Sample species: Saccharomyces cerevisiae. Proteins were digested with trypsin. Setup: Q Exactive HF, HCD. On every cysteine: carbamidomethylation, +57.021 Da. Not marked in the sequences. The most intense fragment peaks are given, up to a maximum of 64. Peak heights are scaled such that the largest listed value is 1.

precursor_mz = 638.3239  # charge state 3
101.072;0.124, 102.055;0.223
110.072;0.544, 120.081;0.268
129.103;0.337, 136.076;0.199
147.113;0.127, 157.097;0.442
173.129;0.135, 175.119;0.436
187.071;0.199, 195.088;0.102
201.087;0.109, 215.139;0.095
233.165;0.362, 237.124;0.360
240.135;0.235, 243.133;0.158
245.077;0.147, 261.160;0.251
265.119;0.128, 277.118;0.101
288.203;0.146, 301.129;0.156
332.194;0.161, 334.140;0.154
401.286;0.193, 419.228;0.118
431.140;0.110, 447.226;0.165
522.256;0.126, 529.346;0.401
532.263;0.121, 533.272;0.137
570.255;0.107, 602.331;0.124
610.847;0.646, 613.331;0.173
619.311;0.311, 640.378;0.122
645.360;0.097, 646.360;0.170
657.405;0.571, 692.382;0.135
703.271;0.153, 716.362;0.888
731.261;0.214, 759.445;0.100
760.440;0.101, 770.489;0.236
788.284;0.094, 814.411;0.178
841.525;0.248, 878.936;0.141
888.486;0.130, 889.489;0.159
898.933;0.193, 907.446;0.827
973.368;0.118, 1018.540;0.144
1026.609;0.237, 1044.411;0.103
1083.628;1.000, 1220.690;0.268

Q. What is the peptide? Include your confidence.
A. VGEDEYHGGQALQQLIR
Chance of being right: 99%

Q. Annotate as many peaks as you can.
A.
ion	m/z
y1	175.119
y2	288.203
y3	401.286
y4	529.346
y5	657.405
y6	770.489
y7	841.525
y9	1026.609
y10	1083.628
y11	1220.690
y11++	610.847
y12++	692.382
y14++	814.411
y15++	878.936
y16++	907.446
b2	157.097
y5-NH3	640.378
y11-NH3++	602.331
y16-NH3++	898.933
a2	129.103
int(GE)	187.071
int(HG)	195.088
int(ED)	245.077
int(YH)	301.129
int(GEDE)	431.140
imm(Q)	101.072
imm(E)	102.055
imm(H)	110.072
imm(Y)	136.076

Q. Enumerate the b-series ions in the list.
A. b2.

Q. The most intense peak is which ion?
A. m/z: 1083.628 | Ion: y10 | Description: the last 10 residues (GGQALQQLIR), charge 1+